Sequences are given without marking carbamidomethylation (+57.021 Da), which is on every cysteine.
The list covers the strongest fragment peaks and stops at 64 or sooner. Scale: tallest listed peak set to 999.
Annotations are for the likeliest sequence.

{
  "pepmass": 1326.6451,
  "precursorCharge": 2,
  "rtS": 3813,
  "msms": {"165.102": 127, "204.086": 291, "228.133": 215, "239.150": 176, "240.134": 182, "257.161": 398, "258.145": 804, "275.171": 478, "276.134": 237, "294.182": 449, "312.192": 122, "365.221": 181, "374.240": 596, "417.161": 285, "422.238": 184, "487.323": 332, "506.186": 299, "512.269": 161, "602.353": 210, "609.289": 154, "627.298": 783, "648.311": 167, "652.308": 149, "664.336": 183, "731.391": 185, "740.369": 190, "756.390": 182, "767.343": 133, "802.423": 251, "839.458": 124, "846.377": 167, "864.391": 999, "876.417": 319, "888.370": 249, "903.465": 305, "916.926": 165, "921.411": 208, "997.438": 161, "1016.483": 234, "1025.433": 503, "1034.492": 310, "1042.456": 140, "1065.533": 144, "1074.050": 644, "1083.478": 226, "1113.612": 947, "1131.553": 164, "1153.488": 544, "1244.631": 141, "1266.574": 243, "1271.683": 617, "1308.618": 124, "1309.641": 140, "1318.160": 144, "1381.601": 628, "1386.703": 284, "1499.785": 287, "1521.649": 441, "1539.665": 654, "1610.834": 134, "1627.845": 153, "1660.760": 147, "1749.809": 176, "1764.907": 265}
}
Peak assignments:
m/z 275.171: y2 +QK
m/z 374.240: y3 +V
m/z 487.323: y4 +I
m/z 602.353: y5 +D
m/z 731.391: y6 +E
m/z 802.423: y7 +A
m/z 903.465: y8 +T
m/z 1113.612: y10 +PL
m/z 1271.683: y12 +GT
m/z 1386.703: y13 +D
m/z 1499.785: y14 +L
m/z 1627.845: y15 +Q
m/z 1764.907: y16 +H
m/z 1074.050: y20 2+
m/z 1131.553: y21 2+ +D
m/z 276.134: b2 +FQ
m/z 506.186: b4 +DD
m/z 888.370: b8
m/z 1025.433: b9 +H
m/z 1153.488: b10 +Q
m/z 1266.574: b11 +L
m/z 1381.601: b12 +D
m/z 1539.665: b14 +GT
m/z 1749.809: b16 +PL
m/z 1083.478: b20 2+
m/z 257.161: y2-H2O
m/z 258.145: y2-NH3
m/z 1610.834: y15-NH3
m/z 1065.533: y20-NH3 2+
m/z 1521.649: b14-H2O
m/z 916.926: b17-H2O 2+
m/z 997.438: a9
m/z 228.133: internal VQ
m/z 294.182: internal TPL-H2O
m/z 312.192: internal TPL
m/z 417.161: internal TAED
m/z 512.269: internal PLTAE
m/z 627.298: internal PLTAED
m/z 648.311: internal PDGLHQ
Assignment: FQDDPDGLHQLDGTPLTAEDIVQK, firm
Modifications: none | Formula: C115H178N30O42 | Mass error: +1.6 ppm | Intensity explained: 72% | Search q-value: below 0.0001 | Protein: Secretogranin-3 (SCG3, A0A6J2AZ47) | Location: 144-167 | Residues whose order the peaks leave open: F1-Q2, P5-L8, G13-T14, P15-L16, Q23-K24

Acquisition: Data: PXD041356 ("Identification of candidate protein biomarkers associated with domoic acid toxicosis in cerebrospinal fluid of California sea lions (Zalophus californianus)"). Derived from Zalophus californianus. The sample: material: cerebrospinal fluid; setting: stranded animals in rehabilitation, collected post-mortem. The peptides result from digestion with trypsin. Note that the instrument was Orbitrap Fusion Lumos.